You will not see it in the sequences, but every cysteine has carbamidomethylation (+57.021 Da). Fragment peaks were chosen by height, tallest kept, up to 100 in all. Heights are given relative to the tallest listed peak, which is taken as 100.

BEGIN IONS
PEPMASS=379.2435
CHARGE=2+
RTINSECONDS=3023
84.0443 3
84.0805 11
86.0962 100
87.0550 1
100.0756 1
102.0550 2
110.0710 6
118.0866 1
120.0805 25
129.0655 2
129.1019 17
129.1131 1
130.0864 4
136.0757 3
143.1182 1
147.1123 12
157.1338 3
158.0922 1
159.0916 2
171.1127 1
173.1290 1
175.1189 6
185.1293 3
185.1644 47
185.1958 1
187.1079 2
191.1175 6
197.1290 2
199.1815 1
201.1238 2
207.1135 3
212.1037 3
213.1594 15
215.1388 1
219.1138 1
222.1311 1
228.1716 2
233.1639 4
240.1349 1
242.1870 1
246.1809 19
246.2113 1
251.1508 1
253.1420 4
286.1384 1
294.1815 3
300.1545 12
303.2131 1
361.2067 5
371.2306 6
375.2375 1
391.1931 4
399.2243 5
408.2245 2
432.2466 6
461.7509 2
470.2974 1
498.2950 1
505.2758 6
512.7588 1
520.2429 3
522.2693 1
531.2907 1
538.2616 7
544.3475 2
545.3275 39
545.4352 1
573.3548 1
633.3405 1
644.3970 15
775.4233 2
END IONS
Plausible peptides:
1) IVLADVK [98%]
Formula: C35H64N8O10 | Calculated monoisotopic mass: 756.4745 Da | Error: -2.8 ppm | Matched intensity: 69% | Backbone bonds with an ion: 6 of 6 | Residues the ladder does not order: none
Matched peaks: 84.0805 K-NH3 immonium, 86.0962 L/I immonium, 129.1019 y1-H2O, 130.0864 y1-NH3, 147.1123 y1, 157.1338 internal LA-CO, 185.1293 internal LA, 185.1644 a2, 213.1594 b2, 228.1716 y2-H2O, 246.1809 y2, 286.1384 internal ADV, 300.1545 internal LAD, 361.2067 y3, 399.2243 internal VLAD, 432.2466 y4, 545.3275 y5, 644.3970 y6

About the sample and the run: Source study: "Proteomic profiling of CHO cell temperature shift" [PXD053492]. organism=Cricetulus griseus. The sample: strain: CHO-K1 (monoclonal antibody producing); material: cells; medium: SFM-II; treatment: 37 °C (no shift). The proteins had been digested by trypsin. Instrument: Orbitrap Eclipse; fragmentation: HCD.